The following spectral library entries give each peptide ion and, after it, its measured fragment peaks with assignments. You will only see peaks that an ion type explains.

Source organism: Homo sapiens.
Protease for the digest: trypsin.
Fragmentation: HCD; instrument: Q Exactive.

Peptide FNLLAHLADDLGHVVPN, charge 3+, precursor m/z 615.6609
110.072;71 imm H
120.081;74 imm F
133.061;9 y1
209.104;4 int AH
213.087;19 y2-NH3
230.114;100 y2
234.124;5 a2
245.093;9 b2-NH3
251.152;4 int HL
262.119;33 b2
294.157;4 int GHV
308.173;4 int LGH
322.188;6 int LAH
329.183;5 y3
341.219;2 int NLL
375.203;9 b3
393.227;4 int AHLA
696.385;5 b6
700.855;6 b13-NH3++
709.367;15 b13++
758.900;2 b14++
759.401;4 b14++ isotope
849.447;2 y16++
1223.647;3 b11
1263.638;4 b12-NH3
1280.667;12 b12
Chance of being right: 99%